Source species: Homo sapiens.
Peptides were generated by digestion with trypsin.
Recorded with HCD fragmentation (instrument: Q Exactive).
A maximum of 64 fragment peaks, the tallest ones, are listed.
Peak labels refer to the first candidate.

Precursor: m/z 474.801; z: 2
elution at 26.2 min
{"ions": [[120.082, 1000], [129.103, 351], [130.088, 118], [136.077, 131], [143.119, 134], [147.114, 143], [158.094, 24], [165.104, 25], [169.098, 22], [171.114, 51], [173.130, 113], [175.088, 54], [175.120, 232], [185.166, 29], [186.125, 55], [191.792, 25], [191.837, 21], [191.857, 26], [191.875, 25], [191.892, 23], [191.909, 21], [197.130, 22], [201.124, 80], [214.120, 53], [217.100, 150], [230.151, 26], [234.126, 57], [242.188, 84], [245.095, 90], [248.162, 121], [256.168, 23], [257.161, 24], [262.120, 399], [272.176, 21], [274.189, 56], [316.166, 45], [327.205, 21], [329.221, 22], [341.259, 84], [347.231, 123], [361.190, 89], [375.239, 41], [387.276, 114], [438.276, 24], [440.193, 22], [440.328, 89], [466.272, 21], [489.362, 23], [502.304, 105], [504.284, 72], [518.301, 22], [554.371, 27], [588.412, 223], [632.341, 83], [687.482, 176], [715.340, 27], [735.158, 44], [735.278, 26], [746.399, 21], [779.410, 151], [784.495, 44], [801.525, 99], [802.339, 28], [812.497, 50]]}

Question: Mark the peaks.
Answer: {"y1 +K": 147.114, "y2 +T": 248.162, "y3 +V": 347.231, "y5 +LK": 588.412, "y6 +V": 687.482, "y7 +N": 801.525, "b2 +FN": 262.120, "b3 +V": 361.190, "y1-H2O": 129.103, "y1-NH3": 130.088, "y2-H2O": 230.151, "y3-H2O": 329.221, "y7-NH3": 784.495, "b2-NH3": 245.095, "a2": 234.126, "internal VT-CO": 173.130, "internal NV-CO": 186.125, "internal VT": 201.124, "internal NV": 214.120, "internal LK": 242.188, "internal NVL": 327.205, "internal VLK": 341.259, "internal VLKV": 440.328, "immonium F": 120.082}

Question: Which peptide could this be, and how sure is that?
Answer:
* FNVLKVTK (0.99)

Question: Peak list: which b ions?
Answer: b2 and b3.

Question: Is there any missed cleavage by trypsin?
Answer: missed=1; after K5.

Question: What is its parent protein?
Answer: Small ribosomal subunit protein uS17 (RPS11, P62280), residues 140 to 147.